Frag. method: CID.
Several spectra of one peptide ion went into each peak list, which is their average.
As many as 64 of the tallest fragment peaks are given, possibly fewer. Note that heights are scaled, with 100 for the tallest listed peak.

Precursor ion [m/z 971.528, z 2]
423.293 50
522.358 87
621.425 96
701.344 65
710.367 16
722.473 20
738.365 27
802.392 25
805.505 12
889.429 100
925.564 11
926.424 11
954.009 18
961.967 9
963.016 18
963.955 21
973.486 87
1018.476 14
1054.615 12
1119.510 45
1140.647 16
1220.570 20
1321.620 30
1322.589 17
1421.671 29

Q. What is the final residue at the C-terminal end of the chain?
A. Residue: arginine (R).

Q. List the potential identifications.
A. PLLVVVTTTESTPAATGER
Estimated confidence: 0.99

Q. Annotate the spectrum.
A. 423.293: b4, 522.358: b5, 621.425: b6, 701.344: y7, 722.473: b7, 802.392: y8, 805.505: b8-H2O, 889.429: y9, 963.016: prec-NH3++, 1018.476: y10, 1119.510: y11, 1140.647: b11, 1220.570: y12, 1321.620: y13

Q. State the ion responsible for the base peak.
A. The ion at m/z 889.429 is y9, corresponding to the last 9 residues (STPAATGER), charge 1+.

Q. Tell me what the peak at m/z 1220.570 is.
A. Peak at m/z 1220.570, assigned y12: the last 12 residues (TTESTPAATGER), charge 1+.

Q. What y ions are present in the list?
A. y7, y8, y9, y10, y11, y12 and y13.

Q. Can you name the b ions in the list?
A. b4, b5, b6, b7 and b11.